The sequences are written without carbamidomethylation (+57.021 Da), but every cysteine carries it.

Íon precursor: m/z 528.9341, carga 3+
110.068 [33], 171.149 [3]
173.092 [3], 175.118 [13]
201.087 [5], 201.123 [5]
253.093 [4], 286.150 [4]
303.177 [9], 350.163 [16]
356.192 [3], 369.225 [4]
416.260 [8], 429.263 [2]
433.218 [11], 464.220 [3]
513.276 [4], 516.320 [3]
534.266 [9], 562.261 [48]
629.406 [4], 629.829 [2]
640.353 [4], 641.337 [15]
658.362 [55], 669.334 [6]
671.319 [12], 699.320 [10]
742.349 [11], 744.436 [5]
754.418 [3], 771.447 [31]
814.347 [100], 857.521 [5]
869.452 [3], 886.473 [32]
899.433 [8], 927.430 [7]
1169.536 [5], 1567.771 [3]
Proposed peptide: RFEEHDIQNLQR
P(correct): 99%
Runners-up: none
Modified residues: none | Calculated mass: 1583.7805 Da | Protein match: Structural maintenance of chromosomes protein (SMACR_04013, A0A8S8ZMK8) | Residues whose order the peaks leave open: R1-E3, Q8-N9
Matched peaks:
ion	m/z
b6	814.347
y5	658.362
b4	562.261
y7	886.473
y6	771.447
b5(2+)	350.163
y5-NH3	641.337
y1	175.118
b3	433.218
b5	699.320
a4	534.266
y2	303.177
a7	899.433
y3	416.260
b7	927.430
b9	1169.536
y2-NH3	286.150
y4-NH3	513.276
HD internal	253.093
y6-NH3	754.418
y7-NH3	869.452
b7(2+)	464.220
IQN internal	356.192

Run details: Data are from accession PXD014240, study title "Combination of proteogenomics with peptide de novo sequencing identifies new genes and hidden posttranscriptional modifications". The biological source of the sample is Sordaria macrospora. Enzymatic digestion was performed using trypsin.